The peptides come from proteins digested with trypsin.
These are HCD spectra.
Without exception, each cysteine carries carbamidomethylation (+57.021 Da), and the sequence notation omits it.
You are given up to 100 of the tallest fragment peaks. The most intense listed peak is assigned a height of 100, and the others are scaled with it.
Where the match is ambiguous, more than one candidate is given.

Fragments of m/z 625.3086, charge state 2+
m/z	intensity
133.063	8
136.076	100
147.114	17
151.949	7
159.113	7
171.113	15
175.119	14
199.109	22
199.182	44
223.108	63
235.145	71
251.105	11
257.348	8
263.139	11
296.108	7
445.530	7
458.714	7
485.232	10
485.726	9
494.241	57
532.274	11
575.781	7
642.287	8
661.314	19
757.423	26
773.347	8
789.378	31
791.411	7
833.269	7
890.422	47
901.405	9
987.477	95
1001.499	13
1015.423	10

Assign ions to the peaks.
175.119 y1, 532.274 y4, 661.314 y5, 789.378 y6, 890.422 y7, 987.477 y8, 494.241 y8^2, 263.139 b2, 485.232 y8-18^2, 485.726 y8-17^2, 235.145 a2, 171.113 PT-28 internal, 199.109 PT internal, 136.076 immonium Y

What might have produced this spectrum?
{"YVPTQEEVER": 0.99}

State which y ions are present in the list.
y1, y4, y5, y6, y7 and y8.

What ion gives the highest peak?
The peak at m/z 136.076 is the ion immonium Y, which here means the immonium ion of tyrosine.

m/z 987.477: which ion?
mz=987.477; ion=y8; description=the last 8 residues (PTQEEVER), charge 1+

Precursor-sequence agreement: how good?
With a calculated m/z of 625.3066, the error comes to +3.2 ppm.